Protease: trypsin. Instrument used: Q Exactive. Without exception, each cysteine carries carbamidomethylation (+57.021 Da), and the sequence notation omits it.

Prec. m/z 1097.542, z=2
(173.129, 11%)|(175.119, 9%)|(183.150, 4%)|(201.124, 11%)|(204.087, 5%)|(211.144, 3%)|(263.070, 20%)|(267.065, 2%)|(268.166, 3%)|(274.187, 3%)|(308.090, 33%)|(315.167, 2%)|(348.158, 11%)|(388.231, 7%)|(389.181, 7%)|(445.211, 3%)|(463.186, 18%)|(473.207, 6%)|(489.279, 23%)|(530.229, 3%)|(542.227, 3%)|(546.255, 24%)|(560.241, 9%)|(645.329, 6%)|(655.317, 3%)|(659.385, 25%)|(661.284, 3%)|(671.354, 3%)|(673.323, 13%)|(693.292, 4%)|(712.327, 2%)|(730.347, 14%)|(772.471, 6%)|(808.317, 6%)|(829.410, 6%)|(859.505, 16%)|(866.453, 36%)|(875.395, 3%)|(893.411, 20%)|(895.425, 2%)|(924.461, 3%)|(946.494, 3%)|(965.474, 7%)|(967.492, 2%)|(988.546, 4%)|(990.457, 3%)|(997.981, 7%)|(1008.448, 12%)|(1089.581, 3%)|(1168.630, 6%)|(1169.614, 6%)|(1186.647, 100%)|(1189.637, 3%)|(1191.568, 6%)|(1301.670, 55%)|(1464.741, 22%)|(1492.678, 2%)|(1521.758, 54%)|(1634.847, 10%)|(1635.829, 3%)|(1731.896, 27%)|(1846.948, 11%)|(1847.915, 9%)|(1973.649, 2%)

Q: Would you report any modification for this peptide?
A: Yes. Modification list: oxidation on M3.

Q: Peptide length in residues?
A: 20 residues.

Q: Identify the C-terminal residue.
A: Arginine (R).

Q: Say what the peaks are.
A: 173.129 a_2, 175.119 y_1, 183.150 internal PL-28, 201.124 b_2, 211.144 internal PL, 263.070 internal M[Oxidation]D, 268.166 internal PLG, 274.187 y_2, 315.167 internal TNV, 348.158 b_3, 388.231 y_3, 463.186 b_4, 473.207 internal M[Oxidation]DPL, 489.279 y_4, 542.227 b_5-18, 546.255 internal PLGYD, 560.241 b_5, 645.329 a_6, 655.317 b_6-18, 659.385 y_6, 673.323 b_6, 730.347 b_7, 772.471 y_7, 829.410 b_8-64, 859.505 y_8, 866.453 y_16^2, 875.395 b_8-18, 893.411 b_8, 988.546 y_9, 1008.448 b_9, 1168.630 y_11-18, 1169.614 y_11-17, 1186.647 y_11, 1301.670 y_12, 1464.741 y_13, 1521.758 y_14, 1634.847 y_15, 1731.896 y_16

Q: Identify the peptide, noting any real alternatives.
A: TVM[Oxidation]DPLGYDPTESLGITNVR, probability 99%